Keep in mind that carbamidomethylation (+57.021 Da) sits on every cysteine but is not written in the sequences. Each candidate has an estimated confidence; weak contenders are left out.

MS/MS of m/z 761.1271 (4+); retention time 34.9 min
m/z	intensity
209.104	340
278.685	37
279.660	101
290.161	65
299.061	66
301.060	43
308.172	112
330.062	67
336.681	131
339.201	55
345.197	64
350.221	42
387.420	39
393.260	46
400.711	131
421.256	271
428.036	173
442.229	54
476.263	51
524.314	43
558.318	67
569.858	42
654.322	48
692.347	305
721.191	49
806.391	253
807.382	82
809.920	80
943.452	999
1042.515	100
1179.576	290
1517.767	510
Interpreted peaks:
943.452	y8
1517.767	y13
209.104	b2
692.347	y6
1179.576	y10
421.256	b4
806.391	y7
400.711	b7++
336.681	b6++
308.172	b3
279.660	b5++
1042.515	y9
809.920	y14++
558.318	b5
290.161	b3-H2O
339.201	PLQ internal
442.229	b8-H2O++
476.263	PLQH internal
654.322	y11++
393.260	a4
350.221	VIH internal
Top candidate: HAVIHNQTNGSTYTPLQHVHNGQGQFR
Match confidence: 0.99
Modified residues: none
Mass error: +0.9 ppm
Bond coverage: 14 of 26
Measured neutral mass: 3040.479 Da
Order not shown by the fragments: H1-A2, T8-Y13, P15-L16, G22-R27

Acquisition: Phosphopeptide enrichment by HAMMOC; proteomics LC-MS/MS processed with MaxQuant. The proteins had been digested by trypsin.